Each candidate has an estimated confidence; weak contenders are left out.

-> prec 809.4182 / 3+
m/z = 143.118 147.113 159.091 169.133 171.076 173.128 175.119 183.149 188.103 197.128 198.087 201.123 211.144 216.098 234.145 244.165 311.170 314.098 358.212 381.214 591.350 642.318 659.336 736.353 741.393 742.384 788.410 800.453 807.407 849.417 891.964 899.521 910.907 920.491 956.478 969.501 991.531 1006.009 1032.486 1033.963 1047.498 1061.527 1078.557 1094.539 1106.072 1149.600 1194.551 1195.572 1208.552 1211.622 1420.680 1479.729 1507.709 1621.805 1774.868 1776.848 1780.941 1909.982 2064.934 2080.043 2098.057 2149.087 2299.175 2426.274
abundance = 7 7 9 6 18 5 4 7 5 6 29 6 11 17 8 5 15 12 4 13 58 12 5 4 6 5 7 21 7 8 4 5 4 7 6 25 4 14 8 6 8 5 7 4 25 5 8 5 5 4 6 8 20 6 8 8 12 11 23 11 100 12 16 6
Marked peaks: [(147.113, "y1"), (234.145, "y2"), (381.214, "y3"), (591.350, "y5"), (1780.941, "y15"), (1909.982, "y16"), (1006.009, "y17 2+"), (2098.057, "y18"), (1106.072, "y19 2+"), (1149.600, "y20 2+"), (216.098, "b2"), (2080.043, "y18-H2O"), (198.087, "b2-H2O"), (311.170, "b3-H2O"), (188.103, "a2"), (173.128, "internal SI-CO"), (183.149, "internal IP-CO"), (201.123, "internal SI"), (211.144, "internal IP"), (358.212, "internal PLF")]
Putative IDs:
#1 [Carbamidomethyl]-ASISTENFRPNFDVSIPLFSK (prob. 80%)
Precursor neutral mass: 2425.233 Da

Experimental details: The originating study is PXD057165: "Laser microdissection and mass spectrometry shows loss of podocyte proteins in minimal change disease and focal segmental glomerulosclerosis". Sample: Homo sapiens. Observational proteomic study comparing podocyte proteins in laser-microdissected glomeruli from kidney biopsies of adults with minimal change disease and primary focal segmental glomerulosclerosis against membranous nephropathy (proteinuric control) and time-zero kidney transplant biopsies (nonproteinuric control). Each case was processed and analysed separately by label-free LC-MS/MS. Peptides were produced with trypsin as the protease. Acquisition instrument: Q Exactive.